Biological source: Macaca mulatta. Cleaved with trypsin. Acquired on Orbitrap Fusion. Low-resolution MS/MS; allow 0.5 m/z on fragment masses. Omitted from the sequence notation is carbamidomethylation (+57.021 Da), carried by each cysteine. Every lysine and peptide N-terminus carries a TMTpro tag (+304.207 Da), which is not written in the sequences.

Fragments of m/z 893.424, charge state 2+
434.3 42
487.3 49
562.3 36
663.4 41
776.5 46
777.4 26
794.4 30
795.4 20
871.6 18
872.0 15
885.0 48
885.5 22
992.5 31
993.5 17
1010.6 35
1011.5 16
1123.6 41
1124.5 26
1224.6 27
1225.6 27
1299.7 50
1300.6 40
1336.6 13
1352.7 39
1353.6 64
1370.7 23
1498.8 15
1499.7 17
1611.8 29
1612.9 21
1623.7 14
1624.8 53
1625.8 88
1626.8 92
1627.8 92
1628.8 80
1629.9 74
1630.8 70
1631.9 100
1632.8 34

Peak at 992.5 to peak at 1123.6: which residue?
Observed difference: 131.1. Matching residue: methionine (M). Residue mass: 131.0.

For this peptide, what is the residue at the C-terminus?
R, arginine.

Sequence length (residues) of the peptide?
Length: 13 residues.

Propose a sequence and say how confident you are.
{"EQTMSECEAGALR": 0.99}

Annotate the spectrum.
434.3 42 b1
487.3 49 y5
562.3 36 b2 or y10²⁺
663.4 41 b3
776.5 46 y7
777.4 26 none
794.4 30 b4
795.4 20 b4 13C
871.6 18 none
872.0 15 none
885.0 48 none
885.5 22 none
992.5 31 y9
993.5 17 none
1010.6 35 b6
1011.5 16 b6 13C
1123.6 41 y10
1124.5 26 y10 13C
1224.6 27 y11
1225.6 27 none
1299.7 50 b8
1300.6 40 b8 13C
1336.6 13 none
1352.7 39 y12
1353.6 64 b9-NH3
1370.7 23 b9
1498.8 15 b11
1499.7 17 b11 13C
1611.8 29 b12
1612.9 21 b12 13C
1623.7 14 none
1624.8 53 none
1625.8 88 none
1626.8 92 none
1627.8 92 none
1628.8 80 none
1629.9 74 none
1630.8 70 none
1631.9 100 none
1632.8 34 none

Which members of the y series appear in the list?
y5, y7, y9, y10, y11 and y12.

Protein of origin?
Complement component C7 (C7, A0A1D5Q0A8), residues 824 to 836 (not unique: other genes encoding it, 1).

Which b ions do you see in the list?
b1, b3, b4, b6, b8, b9, b11 and b12.